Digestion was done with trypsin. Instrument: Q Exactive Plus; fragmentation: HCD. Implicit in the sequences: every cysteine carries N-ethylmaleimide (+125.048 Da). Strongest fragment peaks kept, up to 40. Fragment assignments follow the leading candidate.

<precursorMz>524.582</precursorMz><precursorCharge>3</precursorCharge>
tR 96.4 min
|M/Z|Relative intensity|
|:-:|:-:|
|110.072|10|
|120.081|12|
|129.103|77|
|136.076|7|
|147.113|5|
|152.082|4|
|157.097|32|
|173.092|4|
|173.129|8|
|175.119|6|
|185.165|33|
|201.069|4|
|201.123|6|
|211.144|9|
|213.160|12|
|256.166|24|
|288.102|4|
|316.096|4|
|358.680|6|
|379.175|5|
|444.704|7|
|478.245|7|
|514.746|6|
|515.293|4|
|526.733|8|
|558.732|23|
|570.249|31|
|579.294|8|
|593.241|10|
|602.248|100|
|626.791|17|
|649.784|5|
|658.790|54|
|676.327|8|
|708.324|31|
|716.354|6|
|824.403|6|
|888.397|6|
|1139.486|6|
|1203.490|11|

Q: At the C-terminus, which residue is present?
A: Arginine, symbol R.

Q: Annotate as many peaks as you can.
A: 175.12 is y1 +R, 379.18 is y3 +M(+15.99)G, 478.25 is y4 +V, 579.29 is y5 +T, 716.35 is y6 +H, 358.68 is y6 2+, 888.40 is y8 +GD, 444.70 is y8 2+, 558.73 is y9 2+ +C, 1203.49 is y10 +S, 602.25 is y10 2+, 658.79 is y11 2+ +I, 708.32 is y12 2+ +V, 157.10 is b2 +GV, 256.17 is b3 +V, 515.29 is y5-CH4SO, 824.40 is y8-CH4SO, 526.73 is y9-CH4SO 2+, 1139.49 is y10-CH4SO, 570.25 is y10-CH4SO 2+, 593.24 is y10-H2O 2+, 626.79 is y11-CH4SO 2+, 649.78 is y11-H2O 2+, 676.33 is y12-CH4SO 2+, 129.10 is a2, 173.13 is internal IS-CO, 185.17 is internal VI-CO, 201.12 is internal IS, 213.16 is internal VI, 288.10 is internal SC-CO, 316.10 is internal SC, 110.07 is H immonium

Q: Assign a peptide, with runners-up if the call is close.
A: GVVISCGDHTVM(+15.99)GR
Conf.: 0.99
Lower-ranked matches: -

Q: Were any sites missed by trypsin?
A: Zero.

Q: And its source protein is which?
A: Sodium/potassium-transporting ATPase subunit alpha (Atpalpha, P13607), residues 274 to 287 (other genes whose proteins hold it: 4).

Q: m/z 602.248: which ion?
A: The peak at m/z 602.248 belongs to y10 2+, i.e. the last 10 residues (SCGDHTVMGR), charge 2+.